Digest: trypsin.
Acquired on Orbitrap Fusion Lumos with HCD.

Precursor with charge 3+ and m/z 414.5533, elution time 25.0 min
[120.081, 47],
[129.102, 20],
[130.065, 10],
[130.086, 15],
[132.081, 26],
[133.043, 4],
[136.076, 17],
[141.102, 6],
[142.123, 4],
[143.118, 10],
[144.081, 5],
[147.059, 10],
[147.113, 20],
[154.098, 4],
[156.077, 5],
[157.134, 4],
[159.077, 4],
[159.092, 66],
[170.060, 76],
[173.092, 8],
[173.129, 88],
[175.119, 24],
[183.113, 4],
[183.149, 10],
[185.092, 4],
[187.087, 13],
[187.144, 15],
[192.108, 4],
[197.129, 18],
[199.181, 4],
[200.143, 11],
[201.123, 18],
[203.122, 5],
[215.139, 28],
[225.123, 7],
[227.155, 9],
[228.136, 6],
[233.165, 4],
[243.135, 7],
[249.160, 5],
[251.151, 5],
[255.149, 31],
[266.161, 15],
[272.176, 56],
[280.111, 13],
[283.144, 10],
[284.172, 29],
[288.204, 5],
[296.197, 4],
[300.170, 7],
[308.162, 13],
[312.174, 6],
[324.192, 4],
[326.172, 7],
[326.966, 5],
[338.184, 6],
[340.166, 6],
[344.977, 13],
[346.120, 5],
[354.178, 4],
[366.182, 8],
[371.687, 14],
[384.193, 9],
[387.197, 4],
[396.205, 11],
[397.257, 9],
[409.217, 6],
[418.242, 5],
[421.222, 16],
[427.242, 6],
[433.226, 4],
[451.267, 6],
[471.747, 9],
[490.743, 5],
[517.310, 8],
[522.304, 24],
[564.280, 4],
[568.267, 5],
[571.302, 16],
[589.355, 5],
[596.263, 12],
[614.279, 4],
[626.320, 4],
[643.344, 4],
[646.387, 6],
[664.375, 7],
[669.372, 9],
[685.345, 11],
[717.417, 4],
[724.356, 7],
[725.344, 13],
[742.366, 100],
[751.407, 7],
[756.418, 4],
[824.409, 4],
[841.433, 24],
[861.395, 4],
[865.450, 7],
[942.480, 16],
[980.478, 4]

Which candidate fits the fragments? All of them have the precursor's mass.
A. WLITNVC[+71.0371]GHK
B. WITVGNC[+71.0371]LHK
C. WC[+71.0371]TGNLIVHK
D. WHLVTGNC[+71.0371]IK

B.

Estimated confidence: strong, 90%
Labelled peaks: 147.113 [y1+ +K] | 284.172 [y2+ +H] | 397.257 [y3+ +L] | 571.302 [y4+ +C[+71.0371]] | 685.345 [y5+ +N] | 742.366 [y6+ +G] | 371.687 [y6++] | 841.433 [y7+ +V] | 421.222 [y7++] | 942.480 [y8+ +T] | 471.747 [y8++] | 300.170 [b2+ +WI] | 129.102 [y1-H2O+] | 130.086 [y1-NH3+] | 266.161 [y2-H2O+] | 725.344 [y6-NH3+] | 824.409 [y7-NH3+] | 272.176 [a2+] | 346.120 [int. GNC[+71.0371]] | 159.092 [immonium W]